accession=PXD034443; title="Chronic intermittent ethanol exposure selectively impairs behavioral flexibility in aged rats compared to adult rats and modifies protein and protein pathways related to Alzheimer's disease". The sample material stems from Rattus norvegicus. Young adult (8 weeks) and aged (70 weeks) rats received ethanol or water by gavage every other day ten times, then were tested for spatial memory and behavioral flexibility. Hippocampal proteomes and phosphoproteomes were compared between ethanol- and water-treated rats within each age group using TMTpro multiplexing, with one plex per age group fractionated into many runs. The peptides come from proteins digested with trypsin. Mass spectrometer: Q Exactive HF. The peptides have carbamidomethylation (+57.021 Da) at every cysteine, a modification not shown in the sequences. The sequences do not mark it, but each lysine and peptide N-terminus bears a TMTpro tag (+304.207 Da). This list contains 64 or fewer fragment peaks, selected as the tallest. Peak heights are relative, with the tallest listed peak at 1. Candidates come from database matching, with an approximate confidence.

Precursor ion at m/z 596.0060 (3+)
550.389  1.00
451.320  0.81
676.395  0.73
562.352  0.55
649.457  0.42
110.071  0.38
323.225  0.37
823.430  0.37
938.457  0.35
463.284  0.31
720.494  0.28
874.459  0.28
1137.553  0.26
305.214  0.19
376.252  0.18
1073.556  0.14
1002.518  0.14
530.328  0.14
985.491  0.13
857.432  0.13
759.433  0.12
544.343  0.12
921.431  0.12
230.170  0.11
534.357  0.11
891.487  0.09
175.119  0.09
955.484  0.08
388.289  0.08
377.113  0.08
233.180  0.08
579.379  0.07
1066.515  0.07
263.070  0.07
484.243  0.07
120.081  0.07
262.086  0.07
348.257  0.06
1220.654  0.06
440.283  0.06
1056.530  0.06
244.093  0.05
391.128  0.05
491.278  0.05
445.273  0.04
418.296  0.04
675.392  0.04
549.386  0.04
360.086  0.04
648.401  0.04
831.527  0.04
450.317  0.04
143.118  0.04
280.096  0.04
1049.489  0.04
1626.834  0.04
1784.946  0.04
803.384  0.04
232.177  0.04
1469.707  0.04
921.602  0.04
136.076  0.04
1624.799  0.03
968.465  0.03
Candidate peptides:
#1 ASVNM(+15.99)DQAVVK - 0.99
Theoretical neutral mass: 1784.9952 Da
Cleavages seen: 10 of 10
Organism: Rattus norvegicus
Measured neutral mass: 1784.996 Da
Peak annotations: y1 at 451.320, y2 at 550.389, y3 at 649.457, y4 at 720.494, b1 at 376.252, b2 at 463.284, b3 at 562.352, b4 at 676.395, b5 at 823.430, b6 at 938.457, b7 at 1066.515, b8 at 1137.553, y5-NH3 at 831.527, b2-H2O at 445.273, b3-H2O at 544.343, b5-CH4SO at 759.433, b6-CH4SO at 874.459, b6-NH3 at 921.431, b7-CH4SO at 1002.518, b7-NH3 at 1049.489, b8-CH4SO at 1073.556, a1 at 348.257, a3 at 534.357, a4 at 648.401, int(DQ) at 244.093, int(NM(+15.99)) at 262.086, int(M(+15.99)D) at 263.070, int(NM(+15.99)D) at 377.113, int(M(+15.99)DQ) at 391.128, tag ion at 305.214